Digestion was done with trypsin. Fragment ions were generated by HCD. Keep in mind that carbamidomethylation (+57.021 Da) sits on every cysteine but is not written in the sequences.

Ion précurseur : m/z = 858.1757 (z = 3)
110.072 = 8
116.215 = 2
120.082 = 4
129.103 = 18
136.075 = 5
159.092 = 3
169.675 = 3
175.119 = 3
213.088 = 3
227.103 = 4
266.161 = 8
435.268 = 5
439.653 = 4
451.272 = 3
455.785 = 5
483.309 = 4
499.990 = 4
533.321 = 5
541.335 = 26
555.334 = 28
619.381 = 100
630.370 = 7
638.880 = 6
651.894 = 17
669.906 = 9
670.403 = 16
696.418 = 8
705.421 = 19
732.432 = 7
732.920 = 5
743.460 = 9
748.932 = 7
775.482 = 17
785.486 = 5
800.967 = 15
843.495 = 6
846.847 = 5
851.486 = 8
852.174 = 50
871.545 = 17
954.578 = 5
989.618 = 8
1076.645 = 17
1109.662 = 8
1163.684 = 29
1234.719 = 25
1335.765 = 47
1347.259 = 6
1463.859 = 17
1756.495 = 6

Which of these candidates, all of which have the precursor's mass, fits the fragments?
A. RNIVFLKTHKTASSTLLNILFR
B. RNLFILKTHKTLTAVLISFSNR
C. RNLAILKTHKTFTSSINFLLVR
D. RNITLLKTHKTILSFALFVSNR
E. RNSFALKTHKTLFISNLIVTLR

A

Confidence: 0.99
Assigned peaks: 619.381 -> b(10)^2, 852.174 -> precursor-H2O^3, 1335.765 -> y(12), 1163.684 -> y(10), 555.334 -> b(9)^2, 1234.719 -> y(11), 705.421 -> b(12)^2, 775.482 -> y(6), 1463.859 -> y(13), 871.545 -> b(7), 1076.645 -> y(9), 800.967 -> y(14)^2, 743.460 -> b(6), 669.906 -> b(11)^2, 989.618 -> y(8), 266.161 -> HK internal, 851.486 -> y(15)^2, 1109.662 -> b(9), 696.418 -> b(12)-H2O^2, 110.072 -> immonium H, 732.432 -> y(13)^2, 630.370 -> b(5), 748.932 -> b(13)^2, 435.268 -> y(3), 954.578 -> b(8)-H2O, 483.309 -> b(4), 120.082 -> immonium F, 175.119 -> y(1)